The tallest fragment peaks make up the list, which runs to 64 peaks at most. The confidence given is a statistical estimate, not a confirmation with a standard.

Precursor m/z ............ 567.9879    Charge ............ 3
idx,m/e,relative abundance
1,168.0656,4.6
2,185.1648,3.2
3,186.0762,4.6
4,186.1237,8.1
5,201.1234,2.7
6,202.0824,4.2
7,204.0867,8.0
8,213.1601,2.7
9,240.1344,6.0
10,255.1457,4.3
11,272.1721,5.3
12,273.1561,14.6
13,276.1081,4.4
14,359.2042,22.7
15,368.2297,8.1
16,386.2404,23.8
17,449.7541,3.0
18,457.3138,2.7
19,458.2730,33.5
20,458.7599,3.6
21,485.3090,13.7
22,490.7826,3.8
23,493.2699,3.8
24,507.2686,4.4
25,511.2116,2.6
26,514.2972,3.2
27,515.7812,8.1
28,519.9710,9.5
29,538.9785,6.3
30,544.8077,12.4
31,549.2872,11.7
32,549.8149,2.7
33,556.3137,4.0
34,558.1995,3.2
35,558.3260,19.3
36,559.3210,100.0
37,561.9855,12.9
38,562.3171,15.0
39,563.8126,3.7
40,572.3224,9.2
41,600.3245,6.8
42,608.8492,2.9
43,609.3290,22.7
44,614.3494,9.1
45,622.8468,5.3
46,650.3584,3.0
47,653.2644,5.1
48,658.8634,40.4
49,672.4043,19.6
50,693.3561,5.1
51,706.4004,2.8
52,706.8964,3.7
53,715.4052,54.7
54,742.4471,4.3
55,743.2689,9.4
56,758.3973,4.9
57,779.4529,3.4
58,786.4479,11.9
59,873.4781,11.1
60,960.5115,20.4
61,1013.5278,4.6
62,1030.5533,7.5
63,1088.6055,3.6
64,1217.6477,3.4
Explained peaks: {"y2": 272.17, "y3": 359.20, "y4": 458.27, "y5": 559.32, "y6": 672.40, "y7": 786.45, "y8": 873.48, "y9": 960.51, "y10": 1088.61, "y10++": 544.81, "y11": 1217.65, "y11++": 609.33, "y12++": 658.86, "y13++": 715.41, "y14++": 779.45, "y14+++": 519.97, "y15+++": 538.98, "b3": 273.16, "b4": 386.24, "b5": 485.31, "b6": 614.35, "b7": 742.45, "b9++": 458.76, "b10": 1030.55, "b10++": 515.78, "b11++": 572.32, "b12++": 622.85, "y11-H2O++": 600.32, "y13-H2O++": 706.40, "b3-H2O": 255.15, "b4-H2O": 368.23, "b9-H2O++": 449.75, "b10-NH3": 1013.53, "b10-NH3++": 507.27, "b11-NH3++": 563.81, "b14-H2O++": 706.90, "a5": 457.31, "precursor-H2O+++": 561.99, "precursor-NH3+++": 562.32, "internal LV-CO": 185.16, "internal GK": 186.12, "internal TV": 201.12, "internal SN": 202.08, "internal LV": 213.16}
Likeliest peptide: SGKLVEKSSNITVSPR, near certain
Elemental formula: C72H128N22O25
Theoretical neutral mass: 1700.9421 Da
Error: -0.1 ppm
Bonds covered: 14 of 15
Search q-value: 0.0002
Protein match: Photosystem I reaction center subunit III (LOC112275231, A0A2K1IN36)
Observed mass: 1700.942 Da
Stretches of unproven order: P15-R16

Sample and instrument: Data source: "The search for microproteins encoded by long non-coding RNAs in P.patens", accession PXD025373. The sample under study is from Physcomitrium patens. Sample conditions: material: gametophore; extract: endogenous peptides. Peptides analyzed as is, no protease digest. Fragmentation by HCD; spectra measured on Q Exactive HF.